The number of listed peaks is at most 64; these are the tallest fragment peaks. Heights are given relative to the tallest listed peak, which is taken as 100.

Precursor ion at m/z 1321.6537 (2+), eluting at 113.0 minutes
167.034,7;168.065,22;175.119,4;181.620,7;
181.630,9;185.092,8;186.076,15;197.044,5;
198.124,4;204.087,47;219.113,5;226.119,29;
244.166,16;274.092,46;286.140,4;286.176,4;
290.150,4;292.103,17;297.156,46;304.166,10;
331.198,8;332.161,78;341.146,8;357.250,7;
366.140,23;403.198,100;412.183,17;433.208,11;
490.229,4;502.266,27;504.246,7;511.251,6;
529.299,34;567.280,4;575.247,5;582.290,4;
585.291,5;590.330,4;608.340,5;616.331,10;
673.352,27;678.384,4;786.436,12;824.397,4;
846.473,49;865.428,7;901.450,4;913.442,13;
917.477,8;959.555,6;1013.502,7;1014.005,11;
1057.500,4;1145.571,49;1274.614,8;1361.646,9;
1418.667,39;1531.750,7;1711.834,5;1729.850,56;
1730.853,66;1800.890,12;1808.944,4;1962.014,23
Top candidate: [Acetyl]-AAFAVDPQAPTLGSEPMMLGSPTSPK [high]
Formula: C116H184N28O38S2; Theoretical neutral mass: 2641.2768 Da; Precursor mass error: +6.1 ppm; Explained intensity: 69%; Backbone bonds with an ion: 19 of 25; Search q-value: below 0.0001; Order not fixed by the main ion series: A1-A2, P7-Q8, P10-T11, P16-M17, P22-T23, P25-K26
What each peak is: 244.17 -> y2+ | 331.20 -> y3+ | 529.30 -> y5+ | 616.33 -> y6+ | 673.35 -> y7+ | 786.44 -> y8+ | 917.48 -> y9+ | 1145.57 -> y11+ | 1274.61 -> y12+ | 1361.65 -> y13+ | 1418.67 -> y14+ | 1531.75 -> y15+ | 1729.85 -> y17+ | 865.43 -> y17++ | 1800.89 -> y18+ | 1013.50 -> y20++ | 185.09 -> b2+ | 332.16 -> b3+ | 403.20 -> b4+ | 502.27 -> b5+ | 913.44 -> b9+ | 1711.83 -> y17-H2O+ | 824.40 -> b8-H2O+ | 304.17 -> a3+ | 198.12 -> int PQ-CO | 219.11 -> int AF | 226.12 -> int PQ | 286.14 -> int AVD | 290.15 -> int AFA | 297.16 -> int PQA | 341.15 -> int DPQ | 412.18 -> int DPQA | 433.21 -> int FAVD | 585.29 -> int PTLGSE | 608.34 -> int PQAPTL | 1014.01 -> y20++ iso1 | 1730.85 -> y17+ iso1
Probably mixed in: ESVNYLESQQNMFLIPASFSPLK/2 at m/z 1321.67, with 357.25 -> y3+ | 678.38 -> y6+ | 846.47 -> y8+ | 959.56 -> y9+

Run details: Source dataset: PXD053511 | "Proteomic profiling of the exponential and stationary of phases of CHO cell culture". Species sampled: Cricetulus griseus. The sample: strain: CHO-K1GS (non-antibody producing); material: cell pellet; medium: CD FortiCHO with 4 mM L-glutamine; treatment: cycloheximide before harvest; dose: 100 µg/ml for 5 min; time: 96 h (exponential phase). Digestion of the proteins employed trypsin. Peptides were fragmented with HCD and the spectra were recorded on Orbitrap Eclipse.